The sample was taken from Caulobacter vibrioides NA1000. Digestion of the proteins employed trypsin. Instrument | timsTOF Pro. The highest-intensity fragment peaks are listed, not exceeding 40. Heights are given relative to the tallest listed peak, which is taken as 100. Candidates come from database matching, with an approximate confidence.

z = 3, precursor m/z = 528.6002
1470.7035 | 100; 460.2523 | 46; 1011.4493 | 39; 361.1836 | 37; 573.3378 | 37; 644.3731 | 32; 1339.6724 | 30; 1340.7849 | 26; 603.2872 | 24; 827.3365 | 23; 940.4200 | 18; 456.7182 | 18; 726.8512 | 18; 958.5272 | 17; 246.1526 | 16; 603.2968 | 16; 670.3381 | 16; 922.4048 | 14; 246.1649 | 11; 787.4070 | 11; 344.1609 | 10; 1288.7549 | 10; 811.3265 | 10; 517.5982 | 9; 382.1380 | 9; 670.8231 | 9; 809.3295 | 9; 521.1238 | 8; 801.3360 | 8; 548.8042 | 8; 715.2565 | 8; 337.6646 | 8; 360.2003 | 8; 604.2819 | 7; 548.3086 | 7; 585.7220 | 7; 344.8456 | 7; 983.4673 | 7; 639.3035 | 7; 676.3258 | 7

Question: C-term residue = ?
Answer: R, arginine.

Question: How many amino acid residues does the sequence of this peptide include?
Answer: Residue count: 15.

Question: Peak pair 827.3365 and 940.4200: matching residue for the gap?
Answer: The gap comes to 113.0835. The residue that fits is leucine or isoleucine (L/I), residue mass 113.0841.

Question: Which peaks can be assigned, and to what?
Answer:
246.1526 → y2 +AR
361.1836 → y3 +D
460.2523 → y4 +V
573.3378 → y5 +L
644.3731 → y6 +A
958.5272 → y10
548.3086 → y11^2 +H
1339.6724 → y13 +ED
670.3381 → y13^2
1470.7035 → y14 +M
827.3365 → b8
940.4200 → b9 +L
1011.4493 → b10 +A
344.1609 → y3-17
726.8512 → y14-18^2
809.3295 → b8-18
922.4048 → b9-18
603.2968 → b12-18^2
983.4673 → a10
382.1380 → int(EDH)

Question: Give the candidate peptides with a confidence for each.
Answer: IMEDHGGSLALVDAR
Probability: 99%